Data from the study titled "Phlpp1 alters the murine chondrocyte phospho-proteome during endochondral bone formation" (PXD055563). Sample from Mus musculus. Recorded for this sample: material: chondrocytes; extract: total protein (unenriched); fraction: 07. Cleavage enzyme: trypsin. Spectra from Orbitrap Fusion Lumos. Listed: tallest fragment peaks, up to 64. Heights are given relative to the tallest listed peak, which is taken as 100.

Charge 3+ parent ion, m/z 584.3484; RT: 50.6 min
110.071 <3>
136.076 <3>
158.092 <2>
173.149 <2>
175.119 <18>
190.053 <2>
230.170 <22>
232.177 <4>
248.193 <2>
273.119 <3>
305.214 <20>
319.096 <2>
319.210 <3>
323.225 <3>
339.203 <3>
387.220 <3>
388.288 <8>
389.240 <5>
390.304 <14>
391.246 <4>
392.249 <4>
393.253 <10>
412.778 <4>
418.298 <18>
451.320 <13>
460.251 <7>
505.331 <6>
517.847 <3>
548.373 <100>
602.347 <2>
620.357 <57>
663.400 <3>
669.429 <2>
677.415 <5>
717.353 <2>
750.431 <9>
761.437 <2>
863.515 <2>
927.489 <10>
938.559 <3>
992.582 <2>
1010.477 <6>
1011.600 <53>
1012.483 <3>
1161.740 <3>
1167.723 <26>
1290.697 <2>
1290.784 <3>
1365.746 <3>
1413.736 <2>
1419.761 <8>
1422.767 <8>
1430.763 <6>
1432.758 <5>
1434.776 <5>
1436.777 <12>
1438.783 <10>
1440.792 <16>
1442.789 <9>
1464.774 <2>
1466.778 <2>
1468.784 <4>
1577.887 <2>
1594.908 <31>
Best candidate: (+304.21)-SK(+304.21)PLQEAVDR (prob. 0.90)
Modifications: a TMTpro tag on the N-terminus and a TMTpro tag on K2
Theoretical neutral mass: 1750.0234 Da
Error: -0.0 ppm
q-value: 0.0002
Species: Mus musculus
Measured neutral mass: 1750.023 Da
Residues the ladder does not order: P3-L4, Q5-E6, A7-D9
Peaks accounted for: 175.119 y1, 460.251 y4, 717.353 y6, 927.489 y8, 392.249 b1, 412.778 b2^2+, 517.847 b4^2+, 158.092 y1-NH3, 273.119 y2-NH3, 305.214 tag ion